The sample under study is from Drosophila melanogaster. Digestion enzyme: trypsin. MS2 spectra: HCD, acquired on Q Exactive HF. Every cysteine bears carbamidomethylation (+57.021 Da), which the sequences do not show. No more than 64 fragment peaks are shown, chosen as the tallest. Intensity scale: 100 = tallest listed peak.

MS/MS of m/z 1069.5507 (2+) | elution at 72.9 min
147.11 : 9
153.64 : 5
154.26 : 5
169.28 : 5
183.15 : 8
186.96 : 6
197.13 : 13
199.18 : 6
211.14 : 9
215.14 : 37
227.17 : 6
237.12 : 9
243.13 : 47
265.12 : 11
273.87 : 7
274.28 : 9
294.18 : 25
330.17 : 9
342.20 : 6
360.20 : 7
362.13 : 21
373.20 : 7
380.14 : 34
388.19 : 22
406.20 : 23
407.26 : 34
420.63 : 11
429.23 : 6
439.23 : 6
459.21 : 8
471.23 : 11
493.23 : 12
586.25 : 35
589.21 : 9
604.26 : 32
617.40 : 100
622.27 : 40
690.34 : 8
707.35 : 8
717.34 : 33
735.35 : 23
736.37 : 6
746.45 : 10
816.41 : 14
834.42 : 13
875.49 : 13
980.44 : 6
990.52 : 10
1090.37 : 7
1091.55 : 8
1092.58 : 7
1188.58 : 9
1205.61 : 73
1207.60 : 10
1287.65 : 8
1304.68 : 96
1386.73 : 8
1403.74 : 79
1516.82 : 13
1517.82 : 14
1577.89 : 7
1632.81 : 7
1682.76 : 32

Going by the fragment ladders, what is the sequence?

The uncharged mass of the precursor at m/z 1069.5507 (2+) is 2137.087 Da.

y fragments, read from the C-terminus, starting with one water and one proton (19.018):
y1 147.11: +128.09 = K
y2 294.18: +147.07 = F
y3 407.26: +113.08 = L/I
y5 617.40: +210.14 = a gap consistent with L/I + P
y6 746.45: +129.05 = E
y7 875.49: +129.04 = E
y8 990.52: +115.03 = D
y9 1091.55: +101.03 = T
y10 1205.61: +114.06 = N
y11 1304.68: +99.07 = V
y12 1403.74: +99.06 = V
y13 1516.82: +113.08 = L/I
From the final y ion to the whole peptide (MH+): 621.27 = an unread stretch

b series, read from the N-terminus, beginning at a proton (1.007):
b2 243.13: +242.12 = a gap consistent with E + L/I, or K + N
b3 406.20: +163.07 = Y
b5 622.27: +216.07 = a gap consistent with D + T, or E + S
b6 735.35: +113.08 = L/I
b7 834.42: +99.07 = V

Putting the steps together: <gap 242.12>Y<gap 216.07>LVVNTDEE<gap 210.14>LFK. This is not a full sequence. Leu and Ile weigh the same, so both are written L.

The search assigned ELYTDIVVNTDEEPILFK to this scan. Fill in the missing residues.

242.12: EL, 242.127 by calculation
216.07: TD, 216.075 by calculation
210.14: PI, 210.137 by calculation
Total: 2137.083 Da calculated, 2137.087 Da from the precursor.

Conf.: very strong
Labelled peaks:
m/z 617.40: y5+
m/z 1304.68: y11+
m/z 1403.74: y12+
m/z 1205.61: y10+
m/z 243.13: b2+
m/z 622.27: b5+
m/z 215.14: a2+
m/z 380.14: YTD internal
m/z 407.26: y3+
m/z 717.34: b6-H2O+
m/z 604.26: b5-H2O+
m/z 294.18: y2+
m/z 406.20: b3+
m/z 735.35: b6+
m/z 388.19: b3-H2O+
m/z 362.13: YTD-H2O internal
m/z 816.41: b7-H2O+
m/z 1517.82: y13+ isotope
m/z 1516.82: y13+
m/z 834.42: b7+
m/z 875.49: y7+
m/z 493.23: LYTD internal
m/z 265.12: YT internal
m/z 746.45: y6+
m/z 990.52: y8+
m/z 1188.58: y10-NH3+
m/z 211.14: PI internal
m/z 147.11: y1+
m/z 237.12: YT-CO internal
m/z 330.17: TDI internal
m/z 1091.55: y9+
m/z 1386.73: y12-NH3+
m/z 1287.65: y11-NH3+
m/z 183.15: PI-CO internal
m/z 227.17: IL internal
m/z 199.18: IL-CO internal
m/z 429.23: TDIV internal